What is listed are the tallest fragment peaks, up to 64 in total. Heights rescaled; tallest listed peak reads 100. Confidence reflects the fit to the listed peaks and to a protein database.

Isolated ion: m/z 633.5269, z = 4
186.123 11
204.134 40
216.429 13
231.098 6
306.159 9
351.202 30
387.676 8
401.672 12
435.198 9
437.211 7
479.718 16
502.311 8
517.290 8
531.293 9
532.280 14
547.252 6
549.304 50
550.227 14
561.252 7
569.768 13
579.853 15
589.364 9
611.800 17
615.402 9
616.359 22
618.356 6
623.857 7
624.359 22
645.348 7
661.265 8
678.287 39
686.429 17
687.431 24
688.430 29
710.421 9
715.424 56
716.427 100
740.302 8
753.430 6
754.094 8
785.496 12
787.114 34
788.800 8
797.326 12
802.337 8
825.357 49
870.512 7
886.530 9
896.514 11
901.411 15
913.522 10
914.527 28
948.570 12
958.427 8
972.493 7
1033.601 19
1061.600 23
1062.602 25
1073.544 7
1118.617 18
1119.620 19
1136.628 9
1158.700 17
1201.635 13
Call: HHHENFVGYQDDNLFQDEMR (99%)
PTMs: none | Elemental formula: C109H151N33O36S | Theoretical neutral mass: 2530.0720 Da | Cleavages seen: 11 of 19 | From protein: E3 ubiquitin-protein ligase MYCBP2 (Mycbp2, Q7TPH6) | Protein positions: 3473-3492 | Protein's organism: Mus musculus
Fragment annotation:
825.36  y6
678.29  y5
479.72  b8^2
901.41  b7
550.23  y4
797.33  b13^2
401.67  b6^2
306.16  y2
435.20  y3
958.43  b8
802.34  b6
661.27  y5-17
740.30  b12^2
561.25  b9^2
Likely co-fragmented peptide: RFVNVVPTFGK (2+, m/z 632.36): y2 204.13, y3 351.20, b4 517.29, y5 549.30, b5 616.36, b6 715.42, b8 913.52

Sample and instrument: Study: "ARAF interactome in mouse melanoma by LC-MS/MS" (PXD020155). The sample was sourced from Mus musculus. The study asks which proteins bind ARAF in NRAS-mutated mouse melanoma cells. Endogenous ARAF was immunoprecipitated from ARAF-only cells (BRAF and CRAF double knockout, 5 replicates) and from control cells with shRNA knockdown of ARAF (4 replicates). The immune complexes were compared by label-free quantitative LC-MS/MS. Recorded for this sample: strain: NRAS-mutated mouse melanoma cells; material: cultured melanoma cells; medium: HAM F-12 with 10% fetal bovine serum; extract: anti-ARAF immunoprecipitation, on-bead tryptic digest. Protein digestion was performed with trypsin. Spectra were recorded on Q Exactive HF-X using HCD fragmentation.